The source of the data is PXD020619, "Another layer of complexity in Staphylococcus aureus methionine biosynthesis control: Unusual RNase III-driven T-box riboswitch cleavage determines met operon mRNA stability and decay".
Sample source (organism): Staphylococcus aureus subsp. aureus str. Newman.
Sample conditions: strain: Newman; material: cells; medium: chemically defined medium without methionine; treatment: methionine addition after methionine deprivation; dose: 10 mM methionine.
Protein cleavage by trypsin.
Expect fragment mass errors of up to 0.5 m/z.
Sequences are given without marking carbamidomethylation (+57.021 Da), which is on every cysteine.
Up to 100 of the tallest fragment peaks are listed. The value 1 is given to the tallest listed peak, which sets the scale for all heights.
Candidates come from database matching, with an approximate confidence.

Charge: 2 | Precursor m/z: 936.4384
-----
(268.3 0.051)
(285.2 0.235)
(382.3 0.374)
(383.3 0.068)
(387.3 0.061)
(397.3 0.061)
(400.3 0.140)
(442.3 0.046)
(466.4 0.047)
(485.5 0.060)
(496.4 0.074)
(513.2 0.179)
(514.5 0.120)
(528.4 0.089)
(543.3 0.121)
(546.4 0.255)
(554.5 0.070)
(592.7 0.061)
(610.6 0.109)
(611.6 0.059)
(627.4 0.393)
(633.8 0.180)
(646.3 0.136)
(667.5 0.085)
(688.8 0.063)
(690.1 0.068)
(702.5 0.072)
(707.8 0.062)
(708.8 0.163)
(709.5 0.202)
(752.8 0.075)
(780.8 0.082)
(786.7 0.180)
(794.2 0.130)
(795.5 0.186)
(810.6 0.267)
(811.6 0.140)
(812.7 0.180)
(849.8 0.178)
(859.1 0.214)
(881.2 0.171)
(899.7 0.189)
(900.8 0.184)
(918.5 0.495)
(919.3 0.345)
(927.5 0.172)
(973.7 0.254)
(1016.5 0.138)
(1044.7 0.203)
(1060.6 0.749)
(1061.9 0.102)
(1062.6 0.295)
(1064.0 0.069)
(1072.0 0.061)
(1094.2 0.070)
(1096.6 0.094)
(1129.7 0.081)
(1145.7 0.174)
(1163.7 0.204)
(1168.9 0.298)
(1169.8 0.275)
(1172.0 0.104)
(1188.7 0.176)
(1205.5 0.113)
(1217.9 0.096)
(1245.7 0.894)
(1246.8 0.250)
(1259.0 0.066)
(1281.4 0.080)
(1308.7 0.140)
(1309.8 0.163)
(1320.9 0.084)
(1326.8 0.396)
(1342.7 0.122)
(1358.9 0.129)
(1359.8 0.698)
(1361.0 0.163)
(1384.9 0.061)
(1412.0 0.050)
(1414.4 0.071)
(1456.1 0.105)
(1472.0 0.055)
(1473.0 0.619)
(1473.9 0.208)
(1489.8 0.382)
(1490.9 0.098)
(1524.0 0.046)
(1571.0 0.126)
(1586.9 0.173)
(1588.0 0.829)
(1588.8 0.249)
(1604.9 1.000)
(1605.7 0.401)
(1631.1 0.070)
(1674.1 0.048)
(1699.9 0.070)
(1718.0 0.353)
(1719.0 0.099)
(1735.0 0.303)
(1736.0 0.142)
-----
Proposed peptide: HFDLNGQSYTYYDLK(+8.01)
Estimated probability: 99%
Mods: a heavy SILAC label on K15
Chemical formula: C80[13C]6H118N18[15N]2O27
Explained intensity: 68%
Bond coverage: 14 of 14
Protein: Aconitate hydratase A (acnA, P63433)
Residues: 12-26
Protein's organism: Staphylococcus aureus
Measured neutral mass: 1870.862 Da
Stretches of unproven order: none
Labelled peaks: {"b_13": 1604.9, "y_10": 1245.7, "y_13": 1588.0, "y_8": 1060.6, "y_11": 1359.8, "y_12": 1473.0, "b_13 13C": 1605.7, "b_11": 1326.8, "b_5": 627.4, "b_12": 1489.8, "b_3-H2O": 382.3, "b_14": 1718.0, "y_14": 1735.0, "b_9": 1062.6, "y_6": 810.6, "y_4": 546.4, "y_7": 973.7, "y_10 13C": 1246.8, "y_13 13C": 1588.8, "b_2": 285.2, "y_12 13C": 1473.9, "b_10": 1163.7, "b_9-H2O": 1044.7, "y_5": 709.5, "b_8": 899.7, "b_7-NH3": 795.5, "b_7": 812.7, "b_4": 513.2, "y_9": 1188.7, "b_10-H2O": 1145.7, "b_13-H2O": 1586.9, "parent-H2O++": 927.5, "b_11-NH3": 1309.8, "y_14 13C": 1736.0, "y_6 13C": 811.6, "b_3": 400.3, "b_11-H2O": 1308.7, "y_11-NH3": 1342.7, "b_5-NH3": 610.6, "b_14 13C": 1719.0, "b_12 13C": 1490.9, "y_4-H2O": 528.4, "b_6-NH3": 667.5, "b_4-NH3": 496.4, "b_14-H2O": 1699.9, "a_4": 485.5, "y_2": 268.3}